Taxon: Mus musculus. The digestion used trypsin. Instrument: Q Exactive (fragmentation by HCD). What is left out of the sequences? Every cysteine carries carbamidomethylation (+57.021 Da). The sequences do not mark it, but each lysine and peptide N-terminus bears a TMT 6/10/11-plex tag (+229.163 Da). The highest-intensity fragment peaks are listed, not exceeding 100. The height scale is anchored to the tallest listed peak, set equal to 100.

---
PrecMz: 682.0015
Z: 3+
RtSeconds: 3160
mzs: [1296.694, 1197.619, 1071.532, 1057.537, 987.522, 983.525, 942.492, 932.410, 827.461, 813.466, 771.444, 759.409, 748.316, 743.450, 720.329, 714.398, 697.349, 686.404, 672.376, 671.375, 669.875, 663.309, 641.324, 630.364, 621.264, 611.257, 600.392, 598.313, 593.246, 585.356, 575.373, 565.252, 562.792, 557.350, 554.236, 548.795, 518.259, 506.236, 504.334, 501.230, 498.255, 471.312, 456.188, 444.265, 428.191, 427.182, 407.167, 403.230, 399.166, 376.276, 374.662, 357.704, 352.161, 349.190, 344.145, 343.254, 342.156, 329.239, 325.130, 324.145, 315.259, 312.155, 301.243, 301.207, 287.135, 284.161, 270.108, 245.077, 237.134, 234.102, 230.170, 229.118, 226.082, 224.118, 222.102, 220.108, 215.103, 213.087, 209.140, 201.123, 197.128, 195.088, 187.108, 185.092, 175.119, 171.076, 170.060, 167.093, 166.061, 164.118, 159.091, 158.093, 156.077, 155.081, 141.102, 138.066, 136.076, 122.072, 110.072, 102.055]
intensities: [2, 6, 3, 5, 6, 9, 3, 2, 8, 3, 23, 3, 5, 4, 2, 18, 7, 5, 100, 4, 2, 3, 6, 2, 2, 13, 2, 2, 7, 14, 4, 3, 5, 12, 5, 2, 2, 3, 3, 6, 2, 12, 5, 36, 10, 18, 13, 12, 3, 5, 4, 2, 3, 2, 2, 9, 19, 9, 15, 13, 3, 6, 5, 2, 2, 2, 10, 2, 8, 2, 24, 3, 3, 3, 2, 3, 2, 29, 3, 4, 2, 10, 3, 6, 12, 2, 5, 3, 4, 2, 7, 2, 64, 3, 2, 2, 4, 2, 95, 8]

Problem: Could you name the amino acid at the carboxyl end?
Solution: The residue is histidine (H).

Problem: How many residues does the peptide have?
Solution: Length: 16 residues.

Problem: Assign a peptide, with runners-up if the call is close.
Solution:
- VDIDVPDVDVHGPDWH	very high, 99%

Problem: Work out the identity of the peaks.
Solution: 672.376: b4, 110.072: Imm-H, 156.077: y1, 444.265: b2, 213.087: int. PD, 230.170: intact tag, 771.444: b5, 342.156: y2, 427.182: int. DVPD, 407.167: int. HGPD, 324.145: y2-H2O, 611.257: y5, 557.350: b3, 270.108: int. GPD, 195.088: int. HG, 983.525: b7, 329.239: b1, 237.134: int. VH, 159.091: Imm-W, 593.246: y5-H2O, 1197.619: b9, 185.092: int. PD-CO, 312.155: int. DVP, 301.243: a1, 748.316: y6, 554.236: y4, 456.188: int. GPDW, 374.662: y6++, 201.123: int. DI-CO, 743.450: a5, 352.161: int. DVH, 187.108: int. DV-CO, 167.093: int. HG-CO, 155.081: int. GP, 209.140: int. VH-CO, 229.118: int. DI, 399.166: int. PDW, 663.309: int. PDVDVH, 197.128: int. VP, 215.103: int. DV, 344.145: int. DID, 1296.694: b10, 138.066: y1-H2O